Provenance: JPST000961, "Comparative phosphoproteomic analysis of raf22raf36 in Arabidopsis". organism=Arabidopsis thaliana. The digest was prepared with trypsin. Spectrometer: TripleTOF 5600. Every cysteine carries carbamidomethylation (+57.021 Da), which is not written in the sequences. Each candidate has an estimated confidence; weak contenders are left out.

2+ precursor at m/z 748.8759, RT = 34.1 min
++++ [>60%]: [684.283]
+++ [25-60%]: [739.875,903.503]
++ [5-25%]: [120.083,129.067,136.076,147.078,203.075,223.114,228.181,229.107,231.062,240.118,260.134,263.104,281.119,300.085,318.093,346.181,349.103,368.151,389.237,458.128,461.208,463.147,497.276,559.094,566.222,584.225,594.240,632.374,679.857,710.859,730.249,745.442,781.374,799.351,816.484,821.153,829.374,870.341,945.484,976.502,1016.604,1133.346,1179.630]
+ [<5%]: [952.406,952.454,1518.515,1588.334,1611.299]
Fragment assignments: y(3) +LEK at 389.237, y(7) at 745.442, y(8) +A at 816.484, y(9) +S at 903.503, y(10) +L at 1016.604, b(2) +DD at 231.062, b(3) +S at 318.093, b(5) +YL at 594.240, b(3)-18 at 300.085, b(4)-18 at 463.147, p-18^2 at 739.875, imm(Y) at 136.076
Sequences that fit:
  DDSYLSALSGVLEK (near certain)
Formula: C65H105N15O25 | Theoretical neutral mass: 1495.7406 Da | Precursor mass error: -2.2 ppm | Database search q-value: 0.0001 | Neutral mass: 1495.737 Da | Order not fixed by the main ion series: L8-V11, L12-K14